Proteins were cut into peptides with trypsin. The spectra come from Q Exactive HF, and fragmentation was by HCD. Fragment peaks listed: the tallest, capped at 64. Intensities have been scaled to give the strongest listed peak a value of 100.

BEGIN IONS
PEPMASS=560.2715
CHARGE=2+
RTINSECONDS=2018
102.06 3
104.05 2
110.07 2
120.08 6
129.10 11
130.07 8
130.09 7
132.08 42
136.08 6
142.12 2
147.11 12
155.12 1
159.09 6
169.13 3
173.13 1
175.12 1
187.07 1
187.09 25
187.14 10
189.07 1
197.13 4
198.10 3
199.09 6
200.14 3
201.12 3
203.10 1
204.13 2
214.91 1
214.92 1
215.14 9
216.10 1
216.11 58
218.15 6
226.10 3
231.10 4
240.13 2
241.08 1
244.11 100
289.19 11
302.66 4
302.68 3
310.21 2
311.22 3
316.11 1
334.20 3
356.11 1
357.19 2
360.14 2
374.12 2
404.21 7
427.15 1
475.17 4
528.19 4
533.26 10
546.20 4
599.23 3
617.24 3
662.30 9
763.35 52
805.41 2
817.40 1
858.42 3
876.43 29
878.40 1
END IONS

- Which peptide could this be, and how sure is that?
  GWITEEDAAK
Estimated probability: 99%
Other candidates: n/a

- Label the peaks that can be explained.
  244.11 → b2
216.11 → a2
763.35 → y7
876.43 → y8
147.11 → y1
289.19 → y3
129.10 → y1-H2O
187.14 → int. IT-CO
533.26 → y5
662.30 → y6
215.14 → int. IT
130.09 → y1-NH3
404.21 → y4
159.09 → immonium W
218.15 → y2
231.10 → int. TE
197.13 → int. IT-H2O
475.17 → int. TEED
858.42 → y8-H2O
226.10 → b2-H2O
200.14 → y2-H2O
201.12 → y2-NH3
102.06 → immonium E
360.14 → int. TEE
374.12 → int. EED
357.19 → b3
187.07 → int. DA
356.11 → int. EED-H2O
203.10 → int. TE-CO
316.11 → int. EDA

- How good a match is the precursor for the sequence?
  The computed m/z is 560.2695; the error is therefore +3.6 ppm.